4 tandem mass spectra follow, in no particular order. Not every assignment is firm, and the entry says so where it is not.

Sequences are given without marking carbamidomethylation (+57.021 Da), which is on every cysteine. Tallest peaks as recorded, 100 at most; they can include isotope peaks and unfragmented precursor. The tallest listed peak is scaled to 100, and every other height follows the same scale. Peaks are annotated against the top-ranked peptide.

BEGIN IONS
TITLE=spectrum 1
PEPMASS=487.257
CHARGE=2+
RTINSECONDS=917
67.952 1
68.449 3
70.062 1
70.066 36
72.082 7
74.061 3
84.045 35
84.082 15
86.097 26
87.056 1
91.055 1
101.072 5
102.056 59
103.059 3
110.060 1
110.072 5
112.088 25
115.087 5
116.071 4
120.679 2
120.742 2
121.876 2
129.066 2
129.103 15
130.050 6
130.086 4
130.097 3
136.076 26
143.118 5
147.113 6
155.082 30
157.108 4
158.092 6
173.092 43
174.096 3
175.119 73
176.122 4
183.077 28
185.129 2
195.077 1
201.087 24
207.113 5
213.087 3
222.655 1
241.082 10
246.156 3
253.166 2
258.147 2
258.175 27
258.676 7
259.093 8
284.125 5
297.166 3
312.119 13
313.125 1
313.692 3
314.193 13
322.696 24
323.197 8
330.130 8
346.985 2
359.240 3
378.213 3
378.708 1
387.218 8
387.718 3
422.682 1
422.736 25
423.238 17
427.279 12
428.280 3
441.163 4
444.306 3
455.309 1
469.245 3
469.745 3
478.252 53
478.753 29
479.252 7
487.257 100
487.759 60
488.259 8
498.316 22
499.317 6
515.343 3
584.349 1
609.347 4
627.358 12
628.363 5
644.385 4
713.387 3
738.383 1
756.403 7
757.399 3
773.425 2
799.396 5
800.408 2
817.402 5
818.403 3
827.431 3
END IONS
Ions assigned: 487.257 precursor²⁺; 175.119 y(1); 487.759 precursor²⁺ 13C; 102.056 a(1); 478.252 precursor-H2O²⁺; 173.092 a(2); 84.045 imm. E-H2O; 478.753 precursor-H2O²⁺ 13C; 183.077 b(2)-H2O; 258.175 y(4)²⁺; 86.097 imm. L/I; 422.736 y(7)²⁺; 112.088 imm. R-NH3; 322.696 y(5)²⁺; 201.087 b(2); 498.316 y(4)-NH3; 423.238 y(7)²⁺ 13C; 314.193 y(2)-NH3; 312.119 b(3)-H2O; 627.358 y(5)-NH3; 427.279 y(3)-NH3; 241.082 int(EE-H2O); 488.259 precursor²⁺ 13C2; 330.130 b(3); 387.218 y(6)²⁺; 323.197 y(5)²⁺ 13C; 259.093 int(EE); 479.252 precursor-H2O²⁺ 13C2; 258.676 y(4)²⁺ 13C; 756.403 y(6)-NH3; 158.092 y(1)-NH3; 499.317 y(4)-NH3 13C; 799.396 b(7); 628.363 y(5)-NH3 13C; 176.122 y(1) 13C; 441.163 b(4)-H2O; 157.108 y(1)-H2O; 644.385 y(5); 313.692 y(5)-H2O²⁺; 378.213 y(6)-H2O²⁺; 174.096 a(2) 13C; 103.059 a(1) 13C; 387.718 y(6)²⁺ 13C; 827.431 y(7)-NH3; 515.343 y(4); 428.280 y(3)-NH3 13C; 444.306 y(3); 773.425 y(6); 185.129 int(AL); 378.708 y(6)-NH3²⁺; 313.125 b(3)-H2O 13C
Assignment: EAEEALRR
P(correct): 0.99
Modified residues: none | Formula: C39H68N14O15 | Calculated mass: 972.4989 Da | Intensity explained: 77% | Precursor neutral mass: 972.499 Da

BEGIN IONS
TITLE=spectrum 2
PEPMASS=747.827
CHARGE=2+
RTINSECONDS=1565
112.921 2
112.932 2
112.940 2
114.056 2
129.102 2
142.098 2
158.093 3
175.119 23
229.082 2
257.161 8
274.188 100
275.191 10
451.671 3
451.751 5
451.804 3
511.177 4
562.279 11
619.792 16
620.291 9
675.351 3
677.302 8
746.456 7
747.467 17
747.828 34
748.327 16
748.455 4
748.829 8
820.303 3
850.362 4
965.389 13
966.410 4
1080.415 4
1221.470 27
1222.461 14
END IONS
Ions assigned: 274.188 y(2); 747.828 precursor²⁺; 1221.470 b(12); 175.119 y(1); 748.327 precursor²⁺ 13C; 275.191 y(2) 13C; 748.829 precursor²⁺ 13C2; 257.161 y(2)-NH3; 158.093 y(1)-NH3
Assignment: MASPPESDGFSDVR
P(correct): 0.60
Precursor neutral mass: 1493.639 Da

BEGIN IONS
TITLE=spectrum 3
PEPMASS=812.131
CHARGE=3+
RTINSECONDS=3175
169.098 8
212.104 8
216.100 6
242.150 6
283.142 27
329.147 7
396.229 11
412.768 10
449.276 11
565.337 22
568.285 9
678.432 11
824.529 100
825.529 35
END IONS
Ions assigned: 824.529 y(8); 825.529 y(8) 13C; 283.142 b(3); 565.337 int(PPGTVL); 412.768 y(8)²⁺; 169.098 b(2); 212.104 int(PN); 242.150 int(IQ); 216.100 int(NT)
Assignment: APNTTTIQFPANLQLPPGTVLIK
P(correct): 0.60
Precursor neutral mass: 2433.371 Da

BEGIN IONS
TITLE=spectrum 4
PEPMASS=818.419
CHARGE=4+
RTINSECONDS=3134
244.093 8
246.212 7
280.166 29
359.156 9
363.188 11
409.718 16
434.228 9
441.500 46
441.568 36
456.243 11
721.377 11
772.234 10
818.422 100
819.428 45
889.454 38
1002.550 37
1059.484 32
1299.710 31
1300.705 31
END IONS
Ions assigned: 818.422 precursor⁴⁺; 889.454 y(9); 1002.550 y(10); 1059.484 b(10); 1299.710 y(13); 1300.705 y(13) 13C; 409.718 y(8)²⁺; 363.188 y(3); 721.377 y(7); 456.243 int(PSSLA); 434.228 y(4); 359.156 b(3); 244.093 int(DQ)
Assignment: DKDQDSITGVSENGEGIILPSIIAPSSLASEK
P(correct): 0.90
Modified residues: none | Formula: C139H232N36O54 | Calculated mass: 3269.6515 Da | Intensity explained: 66% | Species: Homo sapiens | Precursor neutral mass: 3269.647 Da

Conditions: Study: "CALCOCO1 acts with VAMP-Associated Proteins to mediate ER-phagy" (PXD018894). This one is from Homo sapiens. The sample: strain: Flp-In T-REx HEK293; material: cell lysate; genotype: stable expression of EGFP-CALCOCO1; treatment: bait: EGFP-CALCOCO1; extract: GFP immunoprecipitate. Proteins were proteolysed with trypsin. Spectra were acquired by HCD fragmentation; the instrument was Q Exactive.